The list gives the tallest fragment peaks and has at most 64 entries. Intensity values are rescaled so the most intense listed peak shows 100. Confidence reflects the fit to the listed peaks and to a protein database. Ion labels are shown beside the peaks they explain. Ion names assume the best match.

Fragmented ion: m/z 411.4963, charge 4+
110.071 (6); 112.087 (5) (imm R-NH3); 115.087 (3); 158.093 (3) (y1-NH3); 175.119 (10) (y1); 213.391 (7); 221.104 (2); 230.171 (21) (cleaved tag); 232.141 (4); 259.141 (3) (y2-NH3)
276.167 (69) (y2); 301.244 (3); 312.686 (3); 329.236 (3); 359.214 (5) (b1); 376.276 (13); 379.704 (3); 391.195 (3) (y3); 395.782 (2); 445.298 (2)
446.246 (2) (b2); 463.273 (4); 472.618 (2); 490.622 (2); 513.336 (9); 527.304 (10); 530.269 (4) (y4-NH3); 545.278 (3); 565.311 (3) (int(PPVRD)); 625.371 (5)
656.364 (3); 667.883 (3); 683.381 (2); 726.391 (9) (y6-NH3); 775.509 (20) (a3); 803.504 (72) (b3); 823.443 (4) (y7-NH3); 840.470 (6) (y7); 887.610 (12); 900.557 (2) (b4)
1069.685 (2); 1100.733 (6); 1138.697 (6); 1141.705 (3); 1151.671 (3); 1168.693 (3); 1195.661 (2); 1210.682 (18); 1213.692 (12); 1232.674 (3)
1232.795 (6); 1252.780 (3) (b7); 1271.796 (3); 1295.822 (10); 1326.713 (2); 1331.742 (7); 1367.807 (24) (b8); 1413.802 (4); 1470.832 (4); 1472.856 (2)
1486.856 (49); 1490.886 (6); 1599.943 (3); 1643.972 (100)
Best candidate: [+229.1629]-ESK[+229.1629]PPVRDTR - 99%
Monoisotopic mass: 1641.9568 Da
Error: -0.4 ppm
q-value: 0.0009
From protein: E3 ubiquitin-protein ligase HUWE1 (HUWE1, Q7Z6Z7)
Residues: 3895-3904
Species: Homo sapiens

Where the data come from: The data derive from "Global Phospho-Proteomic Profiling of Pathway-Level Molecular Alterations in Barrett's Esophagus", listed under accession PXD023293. Sample organism: Homo sapiens. Experimental condition: material: esophageal biopsy; multiplexed: Barrett's esophagus, paired adjacent normal and non-Barrett's control biopsies. The peptides result from digestion with trypsin. For these measurements the instrument was Q Exactive HF-X. Fragment peaks have been charge-reduced to 1+ wherever their charge could be determined.